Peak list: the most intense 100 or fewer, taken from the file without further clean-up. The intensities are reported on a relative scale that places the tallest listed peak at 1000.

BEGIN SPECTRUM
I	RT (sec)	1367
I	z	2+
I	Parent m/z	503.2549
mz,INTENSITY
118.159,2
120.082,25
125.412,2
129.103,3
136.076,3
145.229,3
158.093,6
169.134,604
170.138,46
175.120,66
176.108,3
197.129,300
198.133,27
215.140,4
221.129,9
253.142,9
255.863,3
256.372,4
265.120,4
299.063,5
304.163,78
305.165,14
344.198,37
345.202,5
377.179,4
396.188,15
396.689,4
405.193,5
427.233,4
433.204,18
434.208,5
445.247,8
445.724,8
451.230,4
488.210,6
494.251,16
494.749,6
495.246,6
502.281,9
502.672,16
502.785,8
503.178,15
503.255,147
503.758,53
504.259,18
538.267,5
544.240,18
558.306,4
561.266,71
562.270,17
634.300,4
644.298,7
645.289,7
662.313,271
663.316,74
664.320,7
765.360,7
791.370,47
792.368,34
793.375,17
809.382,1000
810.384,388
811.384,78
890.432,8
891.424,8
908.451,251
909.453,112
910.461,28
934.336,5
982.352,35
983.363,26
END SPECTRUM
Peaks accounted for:
m/z 809.382: y6
m/z 169.134: a2
m/z 810.384: y6 M+1
m/z 197.129: b2
m/z 662.313: y5
m/z 908.451: y7
m/z 503.255: p++
m/z 909.453: y7 M+1
m/z 304.163: y2
m/z 811.384: y6 M+2
m/z 663.316: y5 M+1
m/z 561.266: y4
m/z 175.120: y1
m/z 503.758: p++ M+1
m/z 791.370: y6-H2O
m/z 170.138: a2 M+1
m/z 344.198: b3
m/z 792.368: y6-H2O M+1
m/z 910.461: y7 M+2
m/z 198.133: b2 M+1
m/z 120.082: imm. F
m/z 544.240: y4-NH3
m/z 504.259: p++ M+2
m/z 433.204: y3
m/z 793.375: y6-H2O M+2
m/z 562.270: y4 M+1
m/z 494.251: p-H2O++
m/z 396.188: y6-H2O++
m/z 305.165: y2 M+1
m/z 445.724: y7-H2O++
m/z 891.424: y7-NH3
m/z 445.247: b4
m/z 890.432: y7-H2O
m/z 644.298: y5-H2O
m/z 664.320: y5 M+2
m/z 645.289: y5-NH3
m/z 494.749: p-H2O++ M+1
m/z 495.246: p-H2O++ M+2
m/z 158.093: y1-NH3
m/z 434.208: y3 M+1
m/z 345.202: b3 M+1
m/z 405.193: y6++
m/z 396.689: y6-H2O++ M+1
m/z 427.233: b4-H2O
Ranked matches:
1. PVFTQEER - 0.99
Molecular formula: C44H68N12O15
Theoretical neutral mass: 1004.4927 Da
Error: +2.5 ppm
Protein match: Ethanolamine-phosphate cytidylyltransferase (PCYT2, Q99447)
Protein positions: 69-76
Organism: Homo sapiens
Measured neutral mass: 1004.495 Da

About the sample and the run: Derived from Homo sapiens. Note that fragmentation was by HCD.